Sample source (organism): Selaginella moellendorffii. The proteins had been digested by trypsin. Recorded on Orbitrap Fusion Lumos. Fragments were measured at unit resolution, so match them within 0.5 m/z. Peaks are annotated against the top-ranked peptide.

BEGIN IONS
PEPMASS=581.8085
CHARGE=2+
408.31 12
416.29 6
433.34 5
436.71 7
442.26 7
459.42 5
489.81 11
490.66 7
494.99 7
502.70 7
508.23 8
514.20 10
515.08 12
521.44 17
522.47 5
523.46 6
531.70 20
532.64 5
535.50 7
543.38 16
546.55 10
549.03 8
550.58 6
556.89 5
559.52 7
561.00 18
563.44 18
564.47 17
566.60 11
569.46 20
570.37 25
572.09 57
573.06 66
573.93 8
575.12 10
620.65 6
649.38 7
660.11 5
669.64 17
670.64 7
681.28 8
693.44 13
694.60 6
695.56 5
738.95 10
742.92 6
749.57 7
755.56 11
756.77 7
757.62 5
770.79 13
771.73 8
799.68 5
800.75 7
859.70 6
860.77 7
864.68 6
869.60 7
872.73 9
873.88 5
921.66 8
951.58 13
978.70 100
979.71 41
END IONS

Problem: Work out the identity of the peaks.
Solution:
m/z 408.31: y3
m/z 521.44: y4
m/z 749.57: y6
m/z 921.66: y8
m/z 978.70: y9
m/z 489.81: y9++
m/z 546.55: y10++
m/z 543.38: b6
m/z 755.56: b8
m/z 869.60: b9
m/z 573.06: prec-H2O++
m/z 522.47: y4 13C
m/z 979.71: y9 13C

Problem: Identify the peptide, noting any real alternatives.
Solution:
1) AIGGDEVINFK [99%]

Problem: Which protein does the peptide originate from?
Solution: Enoyl reductase (ER) domain-containing protein (SELMODRAFT_405152, D8QWE0), residues 473 to 483; it is shared, with other genes numbering 2.